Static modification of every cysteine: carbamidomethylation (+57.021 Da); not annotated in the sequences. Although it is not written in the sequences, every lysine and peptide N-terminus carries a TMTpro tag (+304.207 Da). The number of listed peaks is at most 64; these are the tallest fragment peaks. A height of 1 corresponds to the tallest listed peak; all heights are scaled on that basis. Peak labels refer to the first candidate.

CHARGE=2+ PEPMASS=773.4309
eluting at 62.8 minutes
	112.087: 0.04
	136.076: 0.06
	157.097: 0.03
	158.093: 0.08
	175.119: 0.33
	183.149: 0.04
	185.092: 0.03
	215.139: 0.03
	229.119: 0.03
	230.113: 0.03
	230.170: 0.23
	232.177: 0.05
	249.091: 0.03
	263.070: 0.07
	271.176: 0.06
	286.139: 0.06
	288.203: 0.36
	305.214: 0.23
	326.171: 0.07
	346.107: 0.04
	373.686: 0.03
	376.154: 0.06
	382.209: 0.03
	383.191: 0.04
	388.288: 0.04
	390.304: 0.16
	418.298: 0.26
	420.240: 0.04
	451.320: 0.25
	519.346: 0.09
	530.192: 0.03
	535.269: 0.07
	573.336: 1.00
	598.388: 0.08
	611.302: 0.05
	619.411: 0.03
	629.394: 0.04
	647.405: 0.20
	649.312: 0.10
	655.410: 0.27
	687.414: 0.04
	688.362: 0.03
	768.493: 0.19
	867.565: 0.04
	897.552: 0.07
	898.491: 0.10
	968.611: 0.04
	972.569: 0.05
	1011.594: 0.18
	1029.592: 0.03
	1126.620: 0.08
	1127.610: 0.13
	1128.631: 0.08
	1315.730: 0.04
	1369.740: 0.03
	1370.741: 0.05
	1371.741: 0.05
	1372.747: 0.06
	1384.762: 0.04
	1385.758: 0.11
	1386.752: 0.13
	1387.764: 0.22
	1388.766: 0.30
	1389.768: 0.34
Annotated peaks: 175.119: y(1), 305.214: tag ion, 1011.594: y(10), 649.312: b(3), 158.093: y(1)-NH3, 1126.620: y(11), 897.552: y(9), 535.269: b(2), 1372.747: b(11) M+1, 1371.741: b(11), 420.240: b(1), 112.087: R-NH3 immonium, 687.414: y(7)
Likeliest peptide: DDNPIGATLIGR
Estimated confidence: fairly confident
Matched intensity: 19%
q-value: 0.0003
Order not shown by the fragments: P4-I5, G6-G11
Likely interfering peptide: ITQPLDGVEIR, charge 2, m/z 772.95; its peaks: 288.203: y(2), 519.346: b(2), 573.336: y(5), 647.405: b(3), 688.362: y(6), 972.569: b(6), 1029.592: b(7), 1127.610: y(10)

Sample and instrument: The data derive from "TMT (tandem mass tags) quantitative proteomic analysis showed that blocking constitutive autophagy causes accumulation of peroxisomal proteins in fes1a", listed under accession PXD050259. The origin of the sample is Arabidopsis thaliana. Sample conditions: material: seedlings; medium: MS solid medium. Proteins were digested with trypsin. Acquisition details: instrument Q Exactive HF, fragmentation HCD.